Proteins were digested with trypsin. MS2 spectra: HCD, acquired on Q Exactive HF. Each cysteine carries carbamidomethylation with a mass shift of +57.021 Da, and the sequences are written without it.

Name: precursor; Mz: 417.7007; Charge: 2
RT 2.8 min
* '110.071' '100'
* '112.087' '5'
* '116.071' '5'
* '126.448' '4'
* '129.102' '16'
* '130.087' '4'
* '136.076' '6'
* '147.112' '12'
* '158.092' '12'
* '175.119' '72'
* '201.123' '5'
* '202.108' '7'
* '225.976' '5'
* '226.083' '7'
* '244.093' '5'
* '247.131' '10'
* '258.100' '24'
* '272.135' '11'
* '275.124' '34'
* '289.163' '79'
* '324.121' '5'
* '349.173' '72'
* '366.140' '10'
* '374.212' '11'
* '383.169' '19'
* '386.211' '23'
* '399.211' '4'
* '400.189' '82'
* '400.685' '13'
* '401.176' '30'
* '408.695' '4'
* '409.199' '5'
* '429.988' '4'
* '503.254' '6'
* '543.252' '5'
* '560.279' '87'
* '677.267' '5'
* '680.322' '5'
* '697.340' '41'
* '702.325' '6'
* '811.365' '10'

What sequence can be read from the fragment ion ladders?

The neutral mass of the precursor (m/z 417.7007, 2+) is 833.387 Da.

Start at 19.018 (water plus a proton) and follow the y series from the C-terminus:
y1 175.119: +156.101 = R
y3 374.212: +199.093 = a gap that could be A + Q
y4 503.254: +129.042 = E
y5 560.279: +57.025 = G
y6 697.340: +137.061 = H
Subtracting the last y ion from MH+: 137.05 = H

The steps fix HHGE<199.093>R, where a mass stands for residues that they leave open.

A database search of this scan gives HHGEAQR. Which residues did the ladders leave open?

199.093 = AQ (calculated 199.096)
Calculated mass 833.389 Da; observed 833.387 Da.

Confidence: secure
Fragment ions: y1 +R at 175.12, y3 +AQ at 374.21, y4 +E at 503.25, y5 +G at 560.28, y6 +H at 697.34, y6++ at 349.17, b2 +HH at 275.12, y1-NH3 at 158.09, y5-NH3 at 543.25, y6-NH3 at 680.32, a2 at 247.13, p-H2O++ at 408.70, imm H at 110.07, imm R-NH3 at 112.09